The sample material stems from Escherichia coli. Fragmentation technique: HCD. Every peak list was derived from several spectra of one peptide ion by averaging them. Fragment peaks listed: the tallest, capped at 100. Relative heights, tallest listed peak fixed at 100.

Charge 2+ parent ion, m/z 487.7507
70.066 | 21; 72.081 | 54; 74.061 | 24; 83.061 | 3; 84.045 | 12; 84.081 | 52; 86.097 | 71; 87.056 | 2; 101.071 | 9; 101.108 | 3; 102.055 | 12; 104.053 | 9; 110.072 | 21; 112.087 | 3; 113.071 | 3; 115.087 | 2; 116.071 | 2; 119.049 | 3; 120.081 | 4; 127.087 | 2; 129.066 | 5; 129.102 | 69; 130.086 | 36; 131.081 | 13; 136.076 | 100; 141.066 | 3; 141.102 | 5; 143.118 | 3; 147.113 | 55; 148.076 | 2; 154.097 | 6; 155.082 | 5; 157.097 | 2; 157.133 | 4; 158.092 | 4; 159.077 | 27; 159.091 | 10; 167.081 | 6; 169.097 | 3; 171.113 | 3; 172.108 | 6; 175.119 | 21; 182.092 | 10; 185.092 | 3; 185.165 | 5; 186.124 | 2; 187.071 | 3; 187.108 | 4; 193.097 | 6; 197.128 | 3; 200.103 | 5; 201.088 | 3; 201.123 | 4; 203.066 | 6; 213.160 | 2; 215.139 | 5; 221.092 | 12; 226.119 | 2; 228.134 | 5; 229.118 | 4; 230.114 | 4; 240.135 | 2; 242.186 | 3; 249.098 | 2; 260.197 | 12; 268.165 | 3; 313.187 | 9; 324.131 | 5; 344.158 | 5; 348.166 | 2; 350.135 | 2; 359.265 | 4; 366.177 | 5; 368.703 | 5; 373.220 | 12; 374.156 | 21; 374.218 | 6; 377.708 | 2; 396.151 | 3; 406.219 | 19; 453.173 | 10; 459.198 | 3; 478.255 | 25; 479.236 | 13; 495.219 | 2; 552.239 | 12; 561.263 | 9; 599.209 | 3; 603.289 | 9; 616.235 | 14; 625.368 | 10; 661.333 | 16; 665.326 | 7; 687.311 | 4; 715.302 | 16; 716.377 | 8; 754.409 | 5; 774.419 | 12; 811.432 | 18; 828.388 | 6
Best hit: YGEHEVLK (prob. 0.99)
PTMs: none
Explained intensity: 64%
Taxon: Escherichia coli
Stretches of unproven order: H4-E5
Explained peaks:
136.076: Y immonium
86.097: L/I immonium
129.102: y1-H2O
147.113: y1
72.081: V immonium
84.081: K-NH3 immonium
130.086: y1-NH3
159.077: int. GE-CO
110.072: H immonium
406.219: y7++
811.432: y7
715.302: b6
616.235: b5
479.236: prec-NH3++
102.055: E immonium
221.092: b2
260.197: y2
84.045: E-H2O immonium
453.173: int. GEHE
625.368: y5
313.187: y5++
828.388: b7
193.097: a2
368.703: y6-H2O++
324.131: int. GEH
366.177: int. HEV
185.165: int. VL-CO
754.409: y6
201.123: int. EV-CO
359.265: y3
687.311: a6
229.118: int. EV
187.071: int. GE
101.108: K immonium
396.151: int. EHE
242.186: y2-H2O
377.708: y6++
348.166: int. HEV-H2O
495.219: int. EHEV
213.160: int. VL
350.135: b3